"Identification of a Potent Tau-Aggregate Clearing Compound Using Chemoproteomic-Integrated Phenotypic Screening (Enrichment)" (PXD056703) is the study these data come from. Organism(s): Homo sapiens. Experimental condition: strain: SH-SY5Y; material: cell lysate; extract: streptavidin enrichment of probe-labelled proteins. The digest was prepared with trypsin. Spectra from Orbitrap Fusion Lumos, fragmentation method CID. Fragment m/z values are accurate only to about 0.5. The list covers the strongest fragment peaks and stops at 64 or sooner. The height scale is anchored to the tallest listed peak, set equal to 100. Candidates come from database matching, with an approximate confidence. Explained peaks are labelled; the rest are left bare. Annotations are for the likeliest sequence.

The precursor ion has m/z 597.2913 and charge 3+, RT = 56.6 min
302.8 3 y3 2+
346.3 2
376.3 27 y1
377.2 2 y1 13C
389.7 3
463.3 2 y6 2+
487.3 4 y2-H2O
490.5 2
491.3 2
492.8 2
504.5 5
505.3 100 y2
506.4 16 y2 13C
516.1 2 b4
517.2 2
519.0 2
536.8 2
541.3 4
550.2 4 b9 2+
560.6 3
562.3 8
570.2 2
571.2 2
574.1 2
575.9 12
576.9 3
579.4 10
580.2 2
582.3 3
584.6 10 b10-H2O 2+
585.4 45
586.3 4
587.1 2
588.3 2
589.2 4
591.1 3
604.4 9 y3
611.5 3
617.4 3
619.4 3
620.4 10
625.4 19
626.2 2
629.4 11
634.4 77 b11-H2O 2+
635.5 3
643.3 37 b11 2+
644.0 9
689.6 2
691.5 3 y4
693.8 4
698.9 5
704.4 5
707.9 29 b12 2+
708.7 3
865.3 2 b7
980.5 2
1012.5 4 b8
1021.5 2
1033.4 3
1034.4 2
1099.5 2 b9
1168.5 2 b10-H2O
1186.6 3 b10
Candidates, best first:
* YQSHDYAFSSVEK(+229.16) - firm
Modified residues: a TMT 6/10/11-plex tag on K13 | Mass error: -0.1 ppm | Backbone bonds with an ion: 7 of 12 | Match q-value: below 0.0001 | From protein: Prenylcysteine oxidase 1 (PCYOX1, Q9UHG3) | Residues: 169-181 | Species: Homo sapiens | Measured neutral mass: 1788.852 Da | Stretches of unproven order: Y1-H4, D5-A7